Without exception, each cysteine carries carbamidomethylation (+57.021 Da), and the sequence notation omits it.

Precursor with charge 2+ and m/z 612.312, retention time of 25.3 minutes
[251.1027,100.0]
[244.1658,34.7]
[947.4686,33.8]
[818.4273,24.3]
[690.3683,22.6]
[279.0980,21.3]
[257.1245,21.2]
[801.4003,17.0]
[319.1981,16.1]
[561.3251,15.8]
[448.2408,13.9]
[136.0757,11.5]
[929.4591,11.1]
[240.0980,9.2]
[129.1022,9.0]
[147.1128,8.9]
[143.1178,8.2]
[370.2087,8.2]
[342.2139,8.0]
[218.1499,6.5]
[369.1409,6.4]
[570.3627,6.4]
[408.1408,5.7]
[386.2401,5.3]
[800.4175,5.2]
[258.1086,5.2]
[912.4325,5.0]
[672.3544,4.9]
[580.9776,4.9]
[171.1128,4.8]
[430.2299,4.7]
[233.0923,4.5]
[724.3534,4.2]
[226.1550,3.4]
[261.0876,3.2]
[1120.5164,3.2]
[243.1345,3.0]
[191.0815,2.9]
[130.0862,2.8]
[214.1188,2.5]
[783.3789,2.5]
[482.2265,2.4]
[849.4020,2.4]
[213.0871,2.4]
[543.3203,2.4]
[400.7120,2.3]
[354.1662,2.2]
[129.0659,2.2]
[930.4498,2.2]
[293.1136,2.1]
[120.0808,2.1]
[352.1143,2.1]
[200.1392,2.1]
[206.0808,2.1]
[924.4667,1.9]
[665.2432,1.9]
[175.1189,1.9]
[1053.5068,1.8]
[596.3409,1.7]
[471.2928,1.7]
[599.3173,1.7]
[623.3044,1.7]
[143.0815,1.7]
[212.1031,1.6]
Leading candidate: GIETVTTYDPK 99%
Mods: none
Calculated monoisotopic mass: 1222.6081 Da
Share of listed intensity explained: 18%
Precursor neutral mass: 1222.609 Da
Labelled peaks:
y2 244.1658
imm Y 136.0757
y1-H2O 129.1022
y1 147.1128
a2 143.1178
b2 171.1128
y6 724.3534
y2-H2O 226.1550
y1-NH3 130.0862
y6-NH3++ 354.1662
y8 924.4667
y9 1053.5068
y5 623.3044

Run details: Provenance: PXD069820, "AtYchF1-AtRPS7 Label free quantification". The sample is from Arabidopsis thaliana. Sample details: material: whole seedlings; time: 11 days old. Digestion of the proteins employed trypsin. Instrument and fragmentation method: Orbitrap Fusion Lumos, HCD.